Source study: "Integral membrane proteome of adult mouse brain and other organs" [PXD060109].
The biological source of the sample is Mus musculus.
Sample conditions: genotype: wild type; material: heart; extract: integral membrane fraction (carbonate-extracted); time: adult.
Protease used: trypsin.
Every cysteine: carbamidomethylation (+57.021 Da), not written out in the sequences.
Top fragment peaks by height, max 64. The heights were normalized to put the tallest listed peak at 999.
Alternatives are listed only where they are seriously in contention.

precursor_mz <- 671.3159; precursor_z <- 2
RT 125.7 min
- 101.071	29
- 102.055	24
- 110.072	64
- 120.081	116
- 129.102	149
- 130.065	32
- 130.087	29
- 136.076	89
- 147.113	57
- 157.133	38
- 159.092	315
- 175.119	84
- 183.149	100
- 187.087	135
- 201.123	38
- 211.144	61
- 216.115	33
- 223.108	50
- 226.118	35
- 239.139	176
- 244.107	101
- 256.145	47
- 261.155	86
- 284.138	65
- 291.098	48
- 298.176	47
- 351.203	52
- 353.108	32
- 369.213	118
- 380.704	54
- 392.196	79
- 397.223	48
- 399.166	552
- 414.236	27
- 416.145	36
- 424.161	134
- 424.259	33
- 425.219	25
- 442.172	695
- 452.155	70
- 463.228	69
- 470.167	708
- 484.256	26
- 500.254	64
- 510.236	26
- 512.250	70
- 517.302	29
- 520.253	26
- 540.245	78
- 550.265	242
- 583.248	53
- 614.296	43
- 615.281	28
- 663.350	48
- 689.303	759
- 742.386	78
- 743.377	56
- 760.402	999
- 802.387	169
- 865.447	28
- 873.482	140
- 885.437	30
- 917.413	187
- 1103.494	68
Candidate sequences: {"[Formyl]-LPWDIPEQCR": "85%", "something else": "15%"}
PTMs: formylation on the N-terminus | Formula: C59H88N16O18S | Calculated monoisotopic mass: 1340.6183 Da | Error: -0.8 ppm | Explained intensity: 33% | Bonds covered: 5 of 9 | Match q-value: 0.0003 | Source protein: Carnitine O-palmitoyltransferase 1, muscle isoform (Cpt1b, Q924X2) | Protein positions: 518-527 | Organism: Mus musculus
Assignments: 689.303 y5, 399.166 PWD internal, 159.092 Imm-W, 917.413 y7, 239.139 b2, 802.387 y6, 175.119 y1, 540.245 b4, 512.250 a4, 1103.494 y8, 211.144 a2, 397.223 a3, 101.071 Imm-Q, 425.219 b3, 102.055 Imm-E